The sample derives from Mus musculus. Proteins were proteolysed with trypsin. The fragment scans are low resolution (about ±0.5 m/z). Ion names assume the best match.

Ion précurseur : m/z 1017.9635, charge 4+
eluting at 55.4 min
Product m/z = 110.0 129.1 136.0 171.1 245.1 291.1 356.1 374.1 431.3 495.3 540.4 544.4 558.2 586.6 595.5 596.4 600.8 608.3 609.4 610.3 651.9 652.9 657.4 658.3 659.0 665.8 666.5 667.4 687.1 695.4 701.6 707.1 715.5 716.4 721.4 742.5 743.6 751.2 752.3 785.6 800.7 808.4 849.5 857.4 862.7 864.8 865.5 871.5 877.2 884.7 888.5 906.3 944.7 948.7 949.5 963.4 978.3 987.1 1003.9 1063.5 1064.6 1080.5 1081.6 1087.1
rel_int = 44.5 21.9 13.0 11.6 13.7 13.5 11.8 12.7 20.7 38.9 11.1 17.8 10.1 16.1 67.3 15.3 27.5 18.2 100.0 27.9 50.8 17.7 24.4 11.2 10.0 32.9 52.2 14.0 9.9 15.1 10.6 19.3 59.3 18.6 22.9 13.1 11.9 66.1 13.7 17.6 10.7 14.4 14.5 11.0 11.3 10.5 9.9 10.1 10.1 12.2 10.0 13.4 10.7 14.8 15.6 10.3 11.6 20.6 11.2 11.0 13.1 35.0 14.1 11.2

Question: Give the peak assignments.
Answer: immonium H (110.0) | y1-H2O (129.1) | y3 (291.1) | y5 (495.3) | b6 (558.2) | y6 (608.3) | b12²⁺ (609.4) | b13²⁺ (665.8) | b7 (695.4) | b14²⁺ (715.5) | y7 (721.4) | b15²⁺ (751.2) | b16²⁺ (800.7) | b8 (808.4) | y8 (849.5) | y23³⁺ (857.4) | y9 (948.7) | b19²⁺ (987.1) | y10 (1063.5) | b11 (1080.5) | b11+i (1081.6) | b21²⁺ (1087.1)

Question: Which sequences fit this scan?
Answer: C[+57.0215]GSGPVHISGQHLVAVEEDAESEDEDEEDVKLLGM[+15.9949]SGK - 99%

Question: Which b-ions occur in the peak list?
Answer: b6, b7, b8, b11, b12, b13, b14, b15, b16, b19 and b21.

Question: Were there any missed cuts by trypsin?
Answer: 1 found, after K31.